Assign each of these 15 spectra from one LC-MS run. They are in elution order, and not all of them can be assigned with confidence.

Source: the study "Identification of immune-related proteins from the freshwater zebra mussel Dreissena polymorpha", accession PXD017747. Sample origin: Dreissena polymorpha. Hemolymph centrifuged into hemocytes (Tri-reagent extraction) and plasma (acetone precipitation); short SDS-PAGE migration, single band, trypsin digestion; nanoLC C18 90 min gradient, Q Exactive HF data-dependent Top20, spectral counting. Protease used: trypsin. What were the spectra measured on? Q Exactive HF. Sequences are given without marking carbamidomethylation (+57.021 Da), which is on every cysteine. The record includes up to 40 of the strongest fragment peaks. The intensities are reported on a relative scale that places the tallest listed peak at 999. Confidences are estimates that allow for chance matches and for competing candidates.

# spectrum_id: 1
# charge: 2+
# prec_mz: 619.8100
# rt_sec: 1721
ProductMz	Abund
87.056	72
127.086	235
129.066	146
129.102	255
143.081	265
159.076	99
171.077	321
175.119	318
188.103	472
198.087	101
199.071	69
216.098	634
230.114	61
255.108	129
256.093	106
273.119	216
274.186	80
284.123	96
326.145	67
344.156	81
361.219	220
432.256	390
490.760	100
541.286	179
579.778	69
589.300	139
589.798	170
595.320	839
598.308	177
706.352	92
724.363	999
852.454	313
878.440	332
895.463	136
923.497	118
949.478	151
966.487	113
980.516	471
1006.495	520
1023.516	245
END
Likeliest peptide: NTGAK(carb)EYASVR - 90%
Matched peaks: 724.363 y(6) | 595.320 y(5) | 216.098 b(2) | 1006.495 y(9)-NH3 | 188.103 a(2) | 432.256 y(4) | 878.440 y(7)-NH3 | 175.119 y(1) | 1023.516 y(9) | 361.219 y(3) | 273.119 b(3) | 949.478 y(8)-NH3 | 129.066 internal GA | 895.463 y(7) | 255.108 b(3)-H2O | 256.093 b(3)-NH3 | 198.087 b(2)-H2O | 159.076 internal TG | 706.352 y(6)-H2O | 344.156 b(4) | 274.186 y(2) | 87.056 a(1) | 199.071 b(2)-NH3 | 326.145 b(4)-H2O | 230.114 internal TGA

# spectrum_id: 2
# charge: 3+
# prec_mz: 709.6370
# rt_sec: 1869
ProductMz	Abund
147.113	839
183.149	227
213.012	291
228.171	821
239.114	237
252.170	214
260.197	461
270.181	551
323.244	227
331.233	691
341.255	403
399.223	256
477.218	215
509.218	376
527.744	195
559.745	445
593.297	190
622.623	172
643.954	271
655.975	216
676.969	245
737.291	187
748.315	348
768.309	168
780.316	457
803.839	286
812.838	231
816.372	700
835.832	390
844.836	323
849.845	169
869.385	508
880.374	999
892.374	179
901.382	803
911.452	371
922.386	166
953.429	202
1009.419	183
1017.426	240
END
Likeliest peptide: VKLES(ph)QEDTHGDDM(ox)DALK - 90%
Matched peaks: 880.374 y(8) | 147.113 y(1) | 228.171 b(2) | 901.382 y(16)-H3PO4++ | 816.372 y(8)-CH4SO | 331.233 y(3) | 260.197 y(2) | 780.316 y(14)-H3PO4++ | 559.745 y(10)++ | 341.255 b(3) | 509.218 y(9)++ | 911.452 b(8)-H3PO4 | 844.836 y(15)-H3PO4++ | 676.969 p-H3PO4+++ | 1017.426 y(9) | 239.114 internal TH | 323.244 b(3)-H2O | 477.218 y(9)-CH4SO++ | 953.429 y(9)-CH4SO | 527.744 y(10)-CH4SO++ | 593.297 y(5) | 737.291 y(13)-NH3++ | 1009.419 b(8) | 849.845 b(15)-H3PO4++

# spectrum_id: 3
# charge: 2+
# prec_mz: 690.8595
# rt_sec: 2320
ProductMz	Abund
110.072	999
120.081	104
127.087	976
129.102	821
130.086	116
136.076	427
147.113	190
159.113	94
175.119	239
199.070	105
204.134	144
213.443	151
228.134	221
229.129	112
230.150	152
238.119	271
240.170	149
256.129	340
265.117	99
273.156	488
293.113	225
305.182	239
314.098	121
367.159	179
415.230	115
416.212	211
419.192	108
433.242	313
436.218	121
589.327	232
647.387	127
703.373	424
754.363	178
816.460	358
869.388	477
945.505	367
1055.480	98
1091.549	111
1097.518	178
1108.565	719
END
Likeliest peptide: TK(carb)YELNGVQTGK - 90%
Matched peaks: 129.102 y(1)-H2O | 1108.565 y(10) | 273.156 b(2) | 136.076 imm. Y | 703.373 y(7) | 945.505 y(9) | 816.460 y(8) | 256.129 b(2)-NH3 | 433.242 y(4) | 305.182 y(3) | 589.327 y(6) | 293.113 internal YE | 228.134 internal LN | 416.212 y(4)-NH3 | 147.113 y(1) | 204.134 y(2) | 436.218 b(3) | 130.086 y(1)-NH3 | 415.230 y(4)-H2O | 1091.549 y(10)-NH3 | 419.192 b(3)-NH3 | 265.117 internal YE-CO

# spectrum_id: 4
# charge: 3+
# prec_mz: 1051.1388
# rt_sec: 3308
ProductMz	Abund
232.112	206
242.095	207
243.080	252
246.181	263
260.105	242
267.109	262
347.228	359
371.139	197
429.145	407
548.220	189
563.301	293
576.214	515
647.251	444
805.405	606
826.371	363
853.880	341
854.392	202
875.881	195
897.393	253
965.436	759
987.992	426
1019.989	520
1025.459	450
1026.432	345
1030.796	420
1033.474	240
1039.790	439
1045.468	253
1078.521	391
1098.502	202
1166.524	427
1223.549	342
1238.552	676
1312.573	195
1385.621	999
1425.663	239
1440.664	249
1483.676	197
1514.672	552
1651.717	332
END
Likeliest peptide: none found

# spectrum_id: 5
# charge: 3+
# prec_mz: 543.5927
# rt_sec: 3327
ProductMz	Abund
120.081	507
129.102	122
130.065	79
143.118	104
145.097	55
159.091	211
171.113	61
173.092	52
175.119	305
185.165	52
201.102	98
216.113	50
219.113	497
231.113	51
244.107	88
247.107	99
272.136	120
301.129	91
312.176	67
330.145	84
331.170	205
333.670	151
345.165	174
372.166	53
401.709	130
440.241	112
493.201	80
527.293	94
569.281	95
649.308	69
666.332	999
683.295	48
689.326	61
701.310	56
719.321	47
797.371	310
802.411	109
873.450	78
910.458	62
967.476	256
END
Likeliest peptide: (ac)-GFTAGWGLMPEQHR - 85%
Matched peaks: 666.332 y(5) | 120.081 imm. F | 219.113 a(2) | 797.371 y(6) | 175.119 y(1) | 967.476 y(8) | 159.091 imm. W | 333.670 y(5)++ | 440.241 y(3) | 143.118 internal GL-CO | 247.107 b(2) | 569.281 y(4) | 301.129 internal GWG | 244.107 internal GW | 330.145 b(3)-H2O | 649.308 y(5)-NH3 | 312.176 y(2) | 910.458 y(7) | 171.113 internal GL | 701.310 b(7)-H2O | 145.097 internal TA-CO | 372.166 internal AGWG | 173.092 internal TA | 216.113 internal GW-CO | 719.321 b(7)

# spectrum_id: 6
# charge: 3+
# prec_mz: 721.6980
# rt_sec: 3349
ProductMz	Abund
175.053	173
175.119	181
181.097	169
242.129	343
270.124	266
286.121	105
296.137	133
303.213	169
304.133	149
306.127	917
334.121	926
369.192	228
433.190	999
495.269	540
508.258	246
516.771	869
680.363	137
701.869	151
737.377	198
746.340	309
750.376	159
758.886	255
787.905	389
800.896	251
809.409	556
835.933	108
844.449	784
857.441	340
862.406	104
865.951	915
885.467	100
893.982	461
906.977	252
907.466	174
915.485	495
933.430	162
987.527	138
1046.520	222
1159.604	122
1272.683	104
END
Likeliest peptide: no reliable match

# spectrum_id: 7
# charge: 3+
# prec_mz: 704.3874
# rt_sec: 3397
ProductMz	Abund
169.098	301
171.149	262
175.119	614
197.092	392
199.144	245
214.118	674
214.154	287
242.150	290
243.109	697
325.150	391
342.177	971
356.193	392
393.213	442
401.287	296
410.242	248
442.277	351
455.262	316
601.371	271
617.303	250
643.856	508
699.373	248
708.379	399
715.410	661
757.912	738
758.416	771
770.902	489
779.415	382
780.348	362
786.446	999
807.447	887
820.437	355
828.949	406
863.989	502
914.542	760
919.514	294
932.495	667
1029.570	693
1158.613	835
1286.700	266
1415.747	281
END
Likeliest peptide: unknown

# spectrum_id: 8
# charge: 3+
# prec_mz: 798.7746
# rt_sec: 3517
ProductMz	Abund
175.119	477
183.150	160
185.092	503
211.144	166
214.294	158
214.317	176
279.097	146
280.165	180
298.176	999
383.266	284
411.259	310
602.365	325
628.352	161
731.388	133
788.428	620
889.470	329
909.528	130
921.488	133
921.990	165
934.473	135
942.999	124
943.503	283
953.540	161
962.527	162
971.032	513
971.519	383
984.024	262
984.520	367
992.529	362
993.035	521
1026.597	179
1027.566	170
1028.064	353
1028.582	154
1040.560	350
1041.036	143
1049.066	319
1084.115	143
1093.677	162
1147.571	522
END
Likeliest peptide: SPLIVARPELK(carb)GSNTGESINIR - 35%
Matched peaks: 298.176 b(3) | 788.428 y(7) | 1147.571 y(11) | 993.035 y(18)++ M+1 | 185.092 b(2) | 175.119 y(1) | 984.520 y(18)-NH3++ M+1 | 992.529 y(18)++ | 1040.560 y(19)-NH3++ | 889.470 y(8) | 602.365 y(5) | 1049.066 y(19)++ | 411.259 b(4) | 383.266 a(4) | 984.024 y(18)-NH3++ | 280.165 b(3)-H2O | 211.144 internal PL | 183.150 internal PL-CO | 934.473 y(17)-NH3++ | 942.999 y(17)++

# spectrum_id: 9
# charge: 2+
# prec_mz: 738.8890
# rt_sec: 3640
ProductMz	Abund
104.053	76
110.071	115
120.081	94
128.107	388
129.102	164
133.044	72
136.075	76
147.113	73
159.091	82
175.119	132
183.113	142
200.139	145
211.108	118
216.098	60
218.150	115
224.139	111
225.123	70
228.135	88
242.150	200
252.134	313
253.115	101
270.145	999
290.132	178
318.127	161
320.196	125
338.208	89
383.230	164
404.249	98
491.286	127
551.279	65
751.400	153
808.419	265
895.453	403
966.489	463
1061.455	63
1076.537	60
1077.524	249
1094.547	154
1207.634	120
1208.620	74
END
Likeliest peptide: (ac)-LNIQASGPYSSVAK - 70%
Matched peaks: 270.145 b(2) | 966.489 y(10) | 895.453 y(9) | 128.107 a(1) | 252.134 b(2)-H2O | 808.419 y(8) | 1077.524 y(11)-NH3 | 242.150 a(2) | 383.230 b(3) | 129.102 y(1)-H2O | 1094.547 y(11) | 751.400 y(7) | 200.139 y(2)-H2O | 491.286 y(5) | 1207.634 y(12) | 218.150 y(2) | 253.115 b(2)-NH3 | 404.249 y(4) | 228.135 internal NI | 136.075 imm. Y | 147.113 y(1) | 1076.537 y(11)-H2O | 216.098 internal ASG

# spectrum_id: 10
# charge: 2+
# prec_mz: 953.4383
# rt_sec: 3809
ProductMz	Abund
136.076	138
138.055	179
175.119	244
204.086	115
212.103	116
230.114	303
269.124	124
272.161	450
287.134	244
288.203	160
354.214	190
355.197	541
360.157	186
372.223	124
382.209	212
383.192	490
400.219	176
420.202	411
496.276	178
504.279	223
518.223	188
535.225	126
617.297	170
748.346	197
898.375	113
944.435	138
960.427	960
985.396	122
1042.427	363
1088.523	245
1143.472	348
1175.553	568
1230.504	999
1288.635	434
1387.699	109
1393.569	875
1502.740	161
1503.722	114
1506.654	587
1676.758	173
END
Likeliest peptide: QTGILYSTGSSFEDMNR - 75%
Matched peaks: 1230.504 y(11) | 1393.569 y(12) | 1506.654 y(13) | 383.192 b(4)-NH3 | 272.161 internal TGI | 420.202 y(3) | 1042.427 y(9) | 1143.472 y(10) | 230.114 b(2) | 287.134 b(3) | 175.119 y(1) | 382.209 b(4)-H2O | 496.276 b(5)-NH3 | 400.219 b(4) | 1676.758 y(15) | 136.076 imm. Y | 944.435 p-H2O++ | 535.225 y(4) | 269.124 b(3)-H2O | 372.223 a(4) | 985.396 y(8) | 212.103 b(2)-H2O | 898.375 y(7)

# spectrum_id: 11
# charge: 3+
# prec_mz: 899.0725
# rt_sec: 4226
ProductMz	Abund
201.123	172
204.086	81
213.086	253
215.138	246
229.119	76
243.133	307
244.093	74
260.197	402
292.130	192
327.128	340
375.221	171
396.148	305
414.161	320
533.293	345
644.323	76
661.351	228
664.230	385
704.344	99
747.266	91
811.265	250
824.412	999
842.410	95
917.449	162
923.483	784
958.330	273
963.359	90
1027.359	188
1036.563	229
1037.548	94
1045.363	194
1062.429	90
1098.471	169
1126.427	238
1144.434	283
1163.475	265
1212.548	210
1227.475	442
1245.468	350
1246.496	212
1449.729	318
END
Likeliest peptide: QDGGGEHMFSVTPDNSLVYQSADLK - 90%
Matched peaks: 824.412 y(7) | 923.483 y(8) | 260.197 y(2) | 664.230 b(7)-NH3 | 533.293 y(5) | 327.128 internal PDN | 414.161 internal PDNS | 1449.729 y(13) | 213.086 internal PD | 1036.563 y(9) | 661.351 y(6) | 292.130 internal YQ | 201.123 internal VT | 375.221 y(3) | 229.119 internal DL | 644.323 y(6)-NH3 | 244.093 b(2)

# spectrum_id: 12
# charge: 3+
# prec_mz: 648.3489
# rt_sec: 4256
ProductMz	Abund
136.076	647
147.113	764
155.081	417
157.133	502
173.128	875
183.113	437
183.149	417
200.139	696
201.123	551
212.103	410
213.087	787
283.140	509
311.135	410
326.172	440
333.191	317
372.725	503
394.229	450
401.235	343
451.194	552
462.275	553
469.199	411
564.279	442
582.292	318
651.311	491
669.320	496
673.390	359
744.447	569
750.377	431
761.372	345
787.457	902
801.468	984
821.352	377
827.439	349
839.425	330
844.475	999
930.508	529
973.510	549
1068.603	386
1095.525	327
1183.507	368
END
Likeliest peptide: EAGAGTLSVAIEGPGK(carb)AMIK - 40%
Matched peaks: 844.475 y(8) | 787.457 y(7) | 147.113 y(1) | 462.275 y(4) | 973.510 y(9) | 669.320 b(8)-H2O | 394.229 y(7)++ | 469.199 b(6)-H2O | 311.135 b(4)-H2O | 212.103 internal GPG | 1068.603 y(10)-H2O | 827.439 y(8)-NH3 | 839.425 b(10)-H2O | 582.292 b(7)-H2O

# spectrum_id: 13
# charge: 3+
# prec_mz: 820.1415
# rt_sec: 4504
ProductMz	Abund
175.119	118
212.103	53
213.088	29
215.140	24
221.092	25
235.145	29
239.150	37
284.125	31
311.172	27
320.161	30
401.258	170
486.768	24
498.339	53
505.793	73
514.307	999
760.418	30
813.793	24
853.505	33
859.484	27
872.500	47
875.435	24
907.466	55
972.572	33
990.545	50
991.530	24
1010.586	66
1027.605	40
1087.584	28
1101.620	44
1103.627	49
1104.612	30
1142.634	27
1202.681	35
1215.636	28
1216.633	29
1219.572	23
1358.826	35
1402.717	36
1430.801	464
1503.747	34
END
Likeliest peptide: VRYQLTGTALVIDPEFRPLLR selected as M+1 - 90%
Matched peaks: 514.307 y(8)++ | 1430.801 b(13) | 401.258 y(6)++ | 175.119 y(1) | 505.793 y(8)-NH3++ | 1010.586 y(8)-NH3 | 498.339 y(4) | 990.545 b(9) | 1103.627 b(10) | 1101.620 y(19)++ | 1027.605 y(8) | 239.150 b(2)-NH3 | 1202.681 b(11) | 213.088 internal DP | 1142.634 y(9) | 215.140 internal LT | 486.768 b(9)-H2O++

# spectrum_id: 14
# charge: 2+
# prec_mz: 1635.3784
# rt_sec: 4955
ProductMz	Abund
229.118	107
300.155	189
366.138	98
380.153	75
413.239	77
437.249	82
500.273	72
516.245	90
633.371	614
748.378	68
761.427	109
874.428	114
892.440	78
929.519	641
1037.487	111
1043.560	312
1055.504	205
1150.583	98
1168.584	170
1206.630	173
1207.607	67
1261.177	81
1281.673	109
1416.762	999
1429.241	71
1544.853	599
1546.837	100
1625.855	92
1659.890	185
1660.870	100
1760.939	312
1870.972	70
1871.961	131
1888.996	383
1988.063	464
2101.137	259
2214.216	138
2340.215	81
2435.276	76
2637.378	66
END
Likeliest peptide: DIALSFTSGYLIVQTDKPLYNPAQPVYVR selected as M+1 - 99%
Matched peaks: 1416.762 y(12) | 929.519 y(8) | 633.371 y(5) | 1544.853 y(13) | 1988.063 y(17) | 1888.996 y(16) | 1760.939 y(15) | 1043.560 y(9) | 2101.137 y(18) | 1055.504 b(10) | 300.155 b(3) | 1659.890 y(14) | 1206.630 y(10) | 1168.584 b(11) | 2214.216 y(19) | 1871.961 y(16)-NH3 | 874.428 b(9)-H2O | 1037.487 b(10)-H2O | 761.427 y(6) | 1281.673 b(12) | 229.118 b(2) | 1150.583 b(11)-H2O | 1625.855 p-H2O++ | 437.249 y(3) | 2340.215 b(21) | 1261.177 y(22)++ | 892.440 b(9) | 413.239 b(4) | 500.273 b(5) | 1870.972 y(16)-H2O | 748.378 b(7)

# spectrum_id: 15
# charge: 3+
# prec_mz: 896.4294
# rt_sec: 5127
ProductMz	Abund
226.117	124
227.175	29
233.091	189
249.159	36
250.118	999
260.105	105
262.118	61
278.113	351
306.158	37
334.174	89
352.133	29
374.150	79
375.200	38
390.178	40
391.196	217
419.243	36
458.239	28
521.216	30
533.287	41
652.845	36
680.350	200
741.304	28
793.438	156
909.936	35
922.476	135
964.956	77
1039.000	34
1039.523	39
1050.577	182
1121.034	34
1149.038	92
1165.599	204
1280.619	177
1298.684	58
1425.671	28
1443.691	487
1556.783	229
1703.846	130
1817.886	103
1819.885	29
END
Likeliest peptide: NYIGYMQNFIYDDKEIFNLMR - 99%
Matched peaks: 250.118 a(2) | 1443.691 y(11) | 278.113 b(2) | 1556.783 y(12) | 391.196 b(3) | 1165.599 y(9) | 680.350 y(5) | 1050.577 y(8) | 1280.619 y(10) | 793.438 y(6) | 922.476 y(7) | 1703.846 y(13) | 260.105 b(2)-H2O | 1817.886 y(14) | 1149.038 y(18)++ | 334.174 internal YIG | 374.150 internal MQN | 964.956 y(15)-NH3++ | 262.118 internal NF | 533.287 y(4) | 390.178 internal QNF | 375.200 internal NFI | 306.158 y(2) | 419.243 y(3) | 1039.000 y(16)++ | 521.216 internal MQNF | 352.133 internal GYM | 1425.671 y(11)-H2O